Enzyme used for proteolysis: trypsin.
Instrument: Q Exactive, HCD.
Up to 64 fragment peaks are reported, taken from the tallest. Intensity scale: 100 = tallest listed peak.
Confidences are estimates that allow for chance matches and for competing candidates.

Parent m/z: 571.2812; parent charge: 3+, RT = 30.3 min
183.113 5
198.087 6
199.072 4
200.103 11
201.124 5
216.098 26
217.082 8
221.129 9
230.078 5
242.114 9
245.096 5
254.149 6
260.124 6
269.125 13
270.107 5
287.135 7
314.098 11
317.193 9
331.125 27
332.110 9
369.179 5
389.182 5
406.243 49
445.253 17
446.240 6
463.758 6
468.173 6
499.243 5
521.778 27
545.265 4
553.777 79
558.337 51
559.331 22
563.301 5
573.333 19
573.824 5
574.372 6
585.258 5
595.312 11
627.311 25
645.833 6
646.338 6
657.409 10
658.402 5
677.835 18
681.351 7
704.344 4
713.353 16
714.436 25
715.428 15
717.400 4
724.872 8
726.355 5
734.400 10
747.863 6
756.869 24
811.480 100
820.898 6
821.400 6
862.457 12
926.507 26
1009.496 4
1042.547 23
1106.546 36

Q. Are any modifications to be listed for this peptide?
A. Yes. On the peptide: oxidation on M9 and carbamidomethylation on C11.

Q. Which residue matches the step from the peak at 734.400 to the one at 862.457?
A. The step is 128.057; glutamine (Q) has residue mass 128.059 and matches it.

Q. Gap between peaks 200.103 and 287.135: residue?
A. Subtraction gives 87.032, which matches the residue mass of serine (S) (87.032).

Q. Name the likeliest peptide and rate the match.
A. AGASATFPM[+15.9949]QC[+57.0215]SALRK
Reliability: confident
Close rivals: -

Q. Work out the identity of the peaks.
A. 198.087: int GAS-18, 200.103: b3, 216.098: int GAS, 242.114: int SAT-18, 260.124: int SAT, 269.125: b4-18, 287.135: b4, 521.778: y9-64(2+), 545.265: y9-17(2+), 553.777: y9(2+), 574.372: y5, 595.312: y10-64(2+), 627.311: y10(2+), 645.833: y11-64(2+), 646.338: y11-64(2+) 13C, 677.835: y11(2+), 681.351: y12-64(2+), 704.344: y12-18(2+), 713.353: y12(2+), 724.872: y13-64(2+), 734.400: y6, 747.863: y13-18(2+), 756.869: y13(2+), 820.898: y15(2+), 821.400: y15(2+) 13C, 862.457: y7, 1009.496: y8, 1042.547: y9-64, 1106.546: y9

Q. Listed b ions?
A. b3 and b4.

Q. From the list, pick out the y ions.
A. y5, y6, y7, y8, y9, y10, y11, y12, y13 and y15.

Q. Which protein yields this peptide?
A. Eukaryotic translation initiation factor 5A-1 (EIF5A, P63241), residues 12 to 27 (not unique: other genes encoding it, 1).